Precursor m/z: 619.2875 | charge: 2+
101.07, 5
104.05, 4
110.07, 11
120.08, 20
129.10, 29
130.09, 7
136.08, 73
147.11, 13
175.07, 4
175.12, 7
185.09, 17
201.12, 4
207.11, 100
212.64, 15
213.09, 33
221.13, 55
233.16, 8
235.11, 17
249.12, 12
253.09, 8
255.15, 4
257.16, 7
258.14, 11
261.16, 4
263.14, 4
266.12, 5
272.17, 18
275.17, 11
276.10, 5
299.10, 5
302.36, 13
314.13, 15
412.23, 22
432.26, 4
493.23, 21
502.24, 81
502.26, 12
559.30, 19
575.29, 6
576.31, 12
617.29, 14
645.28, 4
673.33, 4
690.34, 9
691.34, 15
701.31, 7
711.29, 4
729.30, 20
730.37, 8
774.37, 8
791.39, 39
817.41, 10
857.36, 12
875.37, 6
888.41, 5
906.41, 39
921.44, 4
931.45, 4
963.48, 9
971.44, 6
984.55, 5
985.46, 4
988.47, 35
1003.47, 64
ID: AYPDTMFHQK
Estimated probability: 0.99
Mods: none
Theoretical neutral mass: 1236.5597 Da
Precursor mass error: +0.6 ppm
Matched intensity: 66%
Bond coverage: 8 of 9
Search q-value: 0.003
Precursor neutral mass: 1236.560 Da
Ion assignments:
101.07 → Imm-Q
104.05 → Imm-M
110.07 → Imm-H
120.08 → Imm-F
129.10 → y1-H2O
130.09 → y1-NH3
136.08 → Imm-Y
147.11 → y1
185.09 → internal-PD-CO
207.11 → a2
213.09 → internal-PD
235.11 → b2
257.16 → y2-H2O
258.14 → y2-NH3
266.12 → internal-HQ
275.17 → y2
314.13 → internal-PDT
412.23 → y3
493.23 → y8-H2O 2+
502.24 → y8 2+
559.30 → y4
690.34 → y5
729.30 → internal-PDTMFH
791.39 → y6
888.41 → y7-H2O
906.41 → y7
985.46 → y8-H2O
1003.47 → y8

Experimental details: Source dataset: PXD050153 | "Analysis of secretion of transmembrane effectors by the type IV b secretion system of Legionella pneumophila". Sample origin: Legionella pneumophila. Protease used: trypsin. The instrument was Q Exactive, and the fragmentation method was HCD.